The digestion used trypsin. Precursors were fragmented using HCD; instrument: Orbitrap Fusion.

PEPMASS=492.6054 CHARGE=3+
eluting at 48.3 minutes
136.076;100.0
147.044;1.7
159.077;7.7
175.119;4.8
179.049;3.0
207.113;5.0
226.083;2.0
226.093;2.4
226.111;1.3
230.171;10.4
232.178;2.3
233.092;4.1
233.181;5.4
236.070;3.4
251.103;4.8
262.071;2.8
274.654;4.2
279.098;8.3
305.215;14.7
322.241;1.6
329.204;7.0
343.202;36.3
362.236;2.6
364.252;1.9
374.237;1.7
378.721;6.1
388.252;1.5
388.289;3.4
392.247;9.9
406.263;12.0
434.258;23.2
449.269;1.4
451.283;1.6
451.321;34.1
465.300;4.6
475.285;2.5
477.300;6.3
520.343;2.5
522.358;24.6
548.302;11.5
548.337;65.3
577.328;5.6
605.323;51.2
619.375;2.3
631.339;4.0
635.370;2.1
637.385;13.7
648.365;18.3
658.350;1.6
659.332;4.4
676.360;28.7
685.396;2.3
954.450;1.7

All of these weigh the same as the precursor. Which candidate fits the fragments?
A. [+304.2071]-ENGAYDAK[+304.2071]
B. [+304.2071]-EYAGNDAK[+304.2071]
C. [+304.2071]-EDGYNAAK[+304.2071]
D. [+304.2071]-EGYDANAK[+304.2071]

Answer: A
Matching b and y ions: 8 for A, 5 for B, 4 for C and 4 for D.

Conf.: very high
Marked peaks:
- imm Y, 136.076
- internal YD-CO, 251.103
- internal YD, 279.098
- intact tag, 305.215
- a(1), 406.263
- b(1), 434.258
- y(1), 451.321
- y(2), 522.358
- b(2), 548.302
- a(3), 577.328
- b(3), 605.323
- y(3)-H2O, 619.375
- y(3), 637.385
- a(4), 648.365
- b(4)-H2O, 658.350
- b(4)-NH3, 659.332
- b(4), 676.360
- b(6), 954.450